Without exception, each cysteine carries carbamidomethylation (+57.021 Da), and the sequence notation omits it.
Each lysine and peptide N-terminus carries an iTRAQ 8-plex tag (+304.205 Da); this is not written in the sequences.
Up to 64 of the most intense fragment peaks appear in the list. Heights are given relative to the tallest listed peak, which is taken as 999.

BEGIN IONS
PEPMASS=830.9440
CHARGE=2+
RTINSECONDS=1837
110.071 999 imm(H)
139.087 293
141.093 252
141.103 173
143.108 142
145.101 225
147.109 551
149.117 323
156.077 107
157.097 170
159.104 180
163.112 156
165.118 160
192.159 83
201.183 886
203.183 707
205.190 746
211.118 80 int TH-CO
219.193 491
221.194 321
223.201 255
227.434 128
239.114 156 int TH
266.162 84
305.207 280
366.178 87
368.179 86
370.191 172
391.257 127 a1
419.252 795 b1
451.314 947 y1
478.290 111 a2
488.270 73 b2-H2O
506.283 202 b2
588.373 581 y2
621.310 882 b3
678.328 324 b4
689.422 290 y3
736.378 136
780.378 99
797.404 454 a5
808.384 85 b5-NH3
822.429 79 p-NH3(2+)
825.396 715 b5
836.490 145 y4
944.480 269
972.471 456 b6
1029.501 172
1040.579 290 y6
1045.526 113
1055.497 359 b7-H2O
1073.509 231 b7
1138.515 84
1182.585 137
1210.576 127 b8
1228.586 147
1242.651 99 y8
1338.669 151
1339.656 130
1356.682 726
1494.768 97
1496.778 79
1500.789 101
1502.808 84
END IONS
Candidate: NSDGFFTHK
Est. probability: 99%
Mods: only the fixed ones
Monoisotopic mass: 1659.8830 Da
Precursor error: -5.8 ppm
Cleavages seen: 8 of 8
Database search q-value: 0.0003
Precursor neutral mass: 1659.873 Da
Stretches of unproven order: none

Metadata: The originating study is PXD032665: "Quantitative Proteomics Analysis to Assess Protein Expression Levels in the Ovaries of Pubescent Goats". Species: Capra hircus. Experimental condition: strain: Anhui white goat; material: ovary; itraq mix: prepubertal and pubertal ovaries. The digesting enzyme was trypsin. Which instrument? Q Exactive HF.